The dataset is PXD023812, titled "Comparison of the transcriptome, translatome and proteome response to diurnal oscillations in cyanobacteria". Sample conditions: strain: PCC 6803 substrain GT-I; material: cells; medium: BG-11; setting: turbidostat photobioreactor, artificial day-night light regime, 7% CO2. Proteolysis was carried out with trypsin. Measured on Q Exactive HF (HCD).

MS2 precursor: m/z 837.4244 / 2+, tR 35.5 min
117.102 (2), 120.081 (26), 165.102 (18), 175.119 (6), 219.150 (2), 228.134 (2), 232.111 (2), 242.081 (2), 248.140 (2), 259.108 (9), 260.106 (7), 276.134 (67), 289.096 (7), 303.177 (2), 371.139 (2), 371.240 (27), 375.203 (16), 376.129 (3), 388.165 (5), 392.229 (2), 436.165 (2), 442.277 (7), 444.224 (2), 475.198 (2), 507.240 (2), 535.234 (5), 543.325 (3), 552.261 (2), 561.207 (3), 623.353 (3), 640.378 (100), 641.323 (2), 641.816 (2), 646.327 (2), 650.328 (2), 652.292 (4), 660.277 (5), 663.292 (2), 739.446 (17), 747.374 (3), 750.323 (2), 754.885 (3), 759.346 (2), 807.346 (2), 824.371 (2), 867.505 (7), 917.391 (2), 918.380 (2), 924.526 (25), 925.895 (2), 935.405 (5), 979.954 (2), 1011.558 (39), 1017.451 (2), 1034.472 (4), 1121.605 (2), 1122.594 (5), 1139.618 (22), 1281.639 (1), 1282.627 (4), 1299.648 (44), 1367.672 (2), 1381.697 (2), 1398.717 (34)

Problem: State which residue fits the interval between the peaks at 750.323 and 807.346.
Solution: A difference of 57.023 is observed; it matches glycine (G), residue mass 57.021.

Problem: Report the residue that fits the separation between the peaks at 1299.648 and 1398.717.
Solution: Gap 99.069: valine (V), residue mass 99.068.

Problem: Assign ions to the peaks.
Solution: 175.119 y1 +R, 371.240 y3 +PV, 442.277 y4 +A, 543.325 y5 +T, 640.378 y6 +P, 739.446 y7 +V, 867.505 y8 +Q, 924.526 y9 +G, 1011.558 y10 +S, 1139.618 y11 +Q, 1299.648 y12 +C[Carbamidomethyl], 650.328 y12++, 1398.717 y13 +V, 276.134 b2 +FQ, 375.203 b3 +V, 535.234 b4 +C[Carbamidomethyl], 663.292 b5 +Q, 750.323 b6 +S, 807.346 b7 +G, 935.405 b8 +Q, 1034.472 b9 +V, 623.353 y6-NH3, 1121.605 y11-H2O, 1122.594 y11-NH3, 1281.639 y12-H2O, 1282.627 y12-NH3, 641.323 y12-H2O++, 641.816 y12-NH3++, 1381.697 y13-NH3, 754.885 y14-H2O++, 259.108 b2-NH3, 917.391 b8-H2O, 918.380 b8-NH3, 1017.451 b9-NH3, 248.140 a2, 507.240 a4, 228.134 internal QV, 232.111 internal VC[Carbamidomethyl]-CO, 260.106 internal VC[Carbamidomethyl], 289.096 internal C[Carbamidomethyl]Q, 376.129 internal C[Carbamidomethyl]QS, 388.165 internal QVC[Carbamidomethyl], 475.198 internal VC[Carbamidomethyl]QS, 120.081 F immonium

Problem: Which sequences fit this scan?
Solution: FQVC[Carbamidomethyl]QSGQVPTAPVR [almost certain, 99%]

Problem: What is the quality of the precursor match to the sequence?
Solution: The error is -0.8 ppm, given a calculated m/z of 837.4250.

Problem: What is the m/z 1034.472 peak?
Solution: m/z 1034.472 is due to b9, that is, the first 9 residues (FQVCQSGQV), charge 1+.

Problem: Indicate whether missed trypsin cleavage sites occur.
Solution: Count: 0.

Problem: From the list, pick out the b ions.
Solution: b2, b3, b4, b5, b6, b7, b8 and b9.